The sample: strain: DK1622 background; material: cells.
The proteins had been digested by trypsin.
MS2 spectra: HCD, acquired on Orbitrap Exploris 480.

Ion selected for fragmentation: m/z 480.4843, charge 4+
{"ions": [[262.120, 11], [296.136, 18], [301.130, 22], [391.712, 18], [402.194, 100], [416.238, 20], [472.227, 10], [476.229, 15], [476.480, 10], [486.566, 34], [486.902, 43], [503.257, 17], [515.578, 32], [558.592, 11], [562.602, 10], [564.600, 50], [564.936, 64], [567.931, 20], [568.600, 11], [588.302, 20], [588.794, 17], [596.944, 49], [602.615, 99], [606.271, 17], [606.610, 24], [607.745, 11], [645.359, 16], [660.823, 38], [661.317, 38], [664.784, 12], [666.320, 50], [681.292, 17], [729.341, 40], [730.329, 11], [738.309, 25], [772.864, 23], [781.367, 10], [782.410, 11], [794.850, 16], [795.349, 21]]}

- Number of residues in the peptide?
  Residues: 17.

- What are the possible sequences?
  #1 LNFSHGSHEQHAENIAK | 99%

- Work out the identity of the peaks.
  645.359 y6, 782.410 y7, 391.712 y7++, 588.794 y10++, 660.823 y12++, 729.341 y13++, 486.566 y13+++, 772.864 y14++, 515.578 y14+++, 564.600 y15+++, 602.615 y16+++, 794.850 b14++, 567.931 b15+++, 664.784 b12-NH3++, 476.229 precursor-NH3++++, 262.120 internal NF, 476.480 precursor-NH3++++ 13C, 486.902 y13+++ 13C, 564.936 y15+++ 13C, 795.349 b14++ 13C

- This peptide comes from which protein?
  Pyruvate kinase (pyk, Q1CYU9), residues 33 to 49.

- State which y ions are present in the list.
  y6, y7, y10, y12, y13, y14, y15 and y16.

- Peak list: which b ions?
  b14 and b15.

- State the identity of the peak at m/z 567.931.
  m/z 567.931: b15+++, the first 15 residues (LNFSHGSHEQHAENI), charge 3+.